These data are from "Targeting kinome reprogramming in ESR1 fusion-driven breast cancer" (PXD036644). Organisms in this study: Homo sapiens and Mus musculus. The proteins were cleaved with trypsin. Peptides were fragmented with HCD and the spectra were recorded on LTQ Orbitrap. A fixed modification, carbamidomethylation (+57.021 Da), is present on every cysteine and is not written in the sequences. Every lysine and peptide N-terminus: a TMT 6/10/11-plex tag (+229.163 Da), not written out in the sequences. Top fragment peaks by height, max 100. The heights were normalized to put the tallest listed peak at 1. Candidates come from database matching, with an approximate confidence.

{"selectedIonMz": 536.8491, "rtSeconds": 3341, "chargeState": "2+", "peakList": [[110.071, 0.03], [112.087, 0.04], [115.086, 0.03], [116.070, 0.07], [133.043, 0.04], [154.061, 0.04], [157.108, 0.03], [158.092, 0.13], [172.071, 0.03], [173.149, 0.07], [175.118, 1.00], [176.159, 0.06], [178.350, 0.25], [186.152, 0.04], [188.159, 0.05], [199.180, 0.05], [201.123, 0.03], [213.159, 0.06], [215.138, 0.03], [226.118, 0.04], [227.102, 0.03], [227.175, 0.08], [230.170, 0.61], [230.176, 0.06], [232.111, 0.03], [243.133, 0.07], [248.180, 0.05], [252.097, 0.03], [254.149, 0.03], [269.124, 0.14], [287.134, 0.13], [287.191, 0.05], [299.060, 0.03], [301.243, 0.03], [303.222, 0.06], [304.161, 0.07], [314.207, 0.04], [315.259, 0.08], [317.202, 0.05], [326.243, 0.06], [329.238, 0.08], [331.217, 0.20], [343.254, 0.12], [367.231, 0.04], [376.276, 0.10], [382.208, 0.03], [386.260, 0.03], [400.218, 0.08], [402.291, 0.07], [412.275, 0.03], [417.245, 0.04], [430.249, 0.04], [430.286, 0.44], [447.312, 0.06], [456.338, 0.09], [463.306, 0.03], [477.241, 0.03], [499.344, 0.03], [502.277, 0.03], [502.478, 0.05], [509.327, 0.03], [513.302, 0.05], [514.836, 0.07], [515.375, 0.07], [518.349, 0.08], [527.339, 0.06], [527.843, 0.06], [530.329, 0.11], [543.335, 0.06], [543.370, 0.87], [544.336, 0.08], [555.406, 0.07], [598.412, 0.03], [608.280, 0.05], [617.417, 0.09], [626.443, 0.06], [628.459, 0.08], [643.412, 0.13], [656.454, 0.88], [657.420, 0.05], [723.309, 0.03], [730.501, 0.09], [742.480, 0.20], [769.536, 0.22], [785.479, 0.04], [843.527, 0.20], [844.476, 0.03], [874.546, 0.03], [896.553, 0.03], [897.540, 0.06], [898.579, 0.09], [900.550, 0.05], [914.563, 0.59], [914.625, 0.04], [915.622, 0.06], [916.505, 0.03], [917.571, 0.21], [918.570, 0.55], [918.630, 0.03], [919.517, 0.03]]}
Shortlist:
1. TVILIER (prob. 0.99)
PTMs: only the fixed ones; Chemical formula: C46[13C]4H90N11[15N]O13; Bonds covered: 6 of 6; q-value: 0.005; Order not fixed by the main ion series: none
Peak assignments:
112.087	immonium R-NH3
157.108	y1-H2O
158.092	y1-NH3
175.118	y1
199.180	int(IL-CO)
213.159	int(VI)
215.138	int(IE-CO)
227.175	int(IL)
230.170	intact tag
243.133	int(IE)
287.134	y2-NH3
303.222	a1
304.161	y2
326.243	int(VIL)
331.217	b1
400.218	y3-NH3
402.291	a2
412.275	b2-H2O
417.245	y3
430.286	b2
513.302	y4-NH3
515.375	a3
527.843	precursor-H2O^2+
530.329	y4
543.370	b3
628.459	a4
643.412	y5
656.454	b4
742.480	y6
769.536	b5
898.579	b6